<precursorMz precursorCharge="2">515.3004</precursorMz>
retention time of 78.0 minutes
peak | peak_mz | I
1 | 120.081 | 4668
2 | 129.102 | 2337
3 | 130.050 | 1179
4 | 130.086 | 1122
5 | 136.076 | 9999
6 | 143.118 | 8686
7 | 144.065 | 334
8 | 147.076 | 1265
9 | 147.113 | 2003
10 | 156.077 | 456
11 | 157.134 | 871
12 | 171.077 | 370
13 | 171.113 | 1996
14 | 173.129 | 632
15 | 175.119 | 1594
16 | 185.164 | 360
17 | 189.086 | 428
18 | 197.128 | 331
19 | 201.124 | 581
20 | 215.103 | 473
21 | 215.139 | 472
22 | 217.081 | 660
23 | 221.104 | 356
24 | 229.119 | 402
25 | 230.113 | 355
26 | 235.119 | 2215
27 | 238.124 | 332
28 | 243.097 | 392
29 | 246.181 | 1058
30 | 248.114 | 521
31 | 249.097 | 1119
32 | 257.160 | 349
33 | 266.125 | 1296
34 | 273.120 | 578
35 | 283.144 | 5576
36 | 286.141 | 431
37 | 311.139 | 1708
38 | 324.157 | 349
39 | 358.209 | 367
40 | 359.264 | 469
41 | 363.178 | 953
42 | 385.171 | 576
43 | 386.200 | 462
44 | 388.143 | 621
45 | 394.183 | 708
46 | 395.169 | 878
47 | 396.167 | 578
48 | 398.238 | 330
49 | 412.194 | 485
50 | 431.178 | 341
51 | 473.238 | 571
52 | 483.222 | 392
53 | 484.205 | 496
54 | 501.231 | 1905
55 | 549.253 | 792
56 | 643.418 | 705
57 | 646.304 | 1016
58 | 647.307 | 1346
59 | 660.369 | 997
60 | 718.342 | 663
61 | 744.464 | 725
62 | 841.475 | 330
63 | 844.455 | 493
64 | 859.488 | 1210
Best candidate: GLDTGNLIVK
Confidence in the match: 99%
Modifications: none
Molecular formula: C45H80N12O15
Calculated mass: 1028.5866 Da
Precursor error: -0.4 ppm
Bonds covered: 6 of 9
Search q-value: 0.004
Protein: Large ribosomal subunit protein uL22 (rpl17, Q6MY48)
Residues: 113-122
Protein's organism: Aspergillus fumigatus
Observed mass: 1028.586 Da
Stretches of unproven order: G1-L2, G5-L7
Interpreted peaks:
y1	147.113
y2	246.181
y3	359.264
y6	643.418
y7	744.464
y8	859.488
b2	171.113
b3	286.141
y1-H2O	129.102
y1-NH3	130.086
y8-H2O	841.475
a2	143.118
internal TGN	273.120
internal DTGN	388.143
internal GNLI	398.238

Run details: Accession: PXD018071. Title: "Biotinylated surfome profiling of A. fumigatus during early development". Taxonomy: Aspergillus fumigatus CEA10. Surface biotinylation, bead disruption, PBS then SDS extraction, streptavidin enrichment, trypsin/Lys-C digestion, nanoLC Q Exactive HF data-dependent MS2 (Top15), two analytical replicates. The sample: strain: CEA10; extract: SDS buffer extract. Cleaved with trypsin. Instrument of acquisition: Q Exactive HF.